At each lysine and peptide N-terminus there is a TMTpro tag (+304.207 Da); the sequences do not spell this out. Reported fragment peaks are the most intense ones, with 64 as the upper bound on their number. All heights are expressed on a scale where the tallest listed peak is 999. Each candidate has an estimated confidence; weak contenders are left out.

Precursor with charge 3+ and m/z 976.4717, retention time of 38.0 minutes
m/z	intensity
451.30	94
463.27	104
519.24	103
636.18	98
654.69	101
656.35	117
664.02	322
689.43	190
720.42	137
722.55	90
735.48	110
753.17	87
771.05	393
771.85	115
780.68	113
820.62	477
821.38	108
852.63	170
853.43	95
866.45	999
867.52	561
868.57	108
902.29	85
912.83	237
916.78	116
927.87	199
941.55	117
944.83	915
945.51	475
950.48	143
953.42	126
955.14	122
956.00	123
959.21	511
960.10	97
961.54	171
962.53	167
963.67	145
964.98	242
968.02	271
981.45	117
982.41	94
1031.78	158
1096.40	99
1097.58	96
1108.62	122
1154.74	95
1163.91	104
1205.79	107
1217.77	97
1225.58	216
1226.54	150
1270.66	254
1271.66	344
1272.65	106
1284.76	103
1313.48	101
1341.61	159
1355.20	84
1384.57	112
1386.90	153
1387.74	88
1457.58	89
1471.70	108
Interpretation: SAPEYEDETMTVYQIPIHSEQR
P(correct): 99%
Modified residues: only the fixed ones
Mass error: -1.6 ppm
Organism: Homo sapiens
Measured neutral mass: 2926.393 Da
Peptide ends: one end was not made by the enzyme
Ion assignments:
451.30	94	?
463.27	104	b2
519.24	103	y4
636.18	98	?
654.69	101	?
656.35	117	y5
664.02	322	b9++
689.43	190	b4
720.42	137	?
722.55	90	?
735.48	110	?
753.17	87	?
771.05	393	b11-H2O++
771.85	115	?
780.68	113	?
820.62	477	b12-H2O++
821.38	108	?
852.63	170	?
853.43	95	?
866.45	999	y7
867.52	561	y7 isotope
868.57	108	?
902.29	85	?
912.83	237	?
916.78	116	y15++
927.87	199	?
941.55	117	?
944.83	915	?
945.51	475	?
950.48	143	?
953.42	126	?
955.14	122	?
956.00	123	?
959.21	511	?
960.10	97	?
961.54	171	y8-H2O
962.53	167	?
963.67	145	?
964.98	242	?
968.02	271	?
981.45	117	b6
982.41	94	?
1031.78	158	b15++
1096.40	99	?
1097.58	96	?
1108.62	122	?
1154.74	95	?
1163.91	104	?
1205.79	107	?
1217.77	97	?
1225.58	216	b8
1226.54	150	b8 isotope
1270.66	254	y10
1271.66	344	?
1272.65	106	?
1284.76	103	?
1313.48	101	b20++
1341.61	159	?
1355.20	84	?
1384.57	112	?
1386.90	153	?
1387.74	88	?
1457.58	89	b10
1471.70	108	?

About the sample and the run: This one is from Homo sapiens. Protease for the digest: trypsin. The instrument in this experiment was Orbitrap Fusion Lumos; ions were fragmented by CID. Fragments were measured at unit resolution, so match them within 0.5 m/z.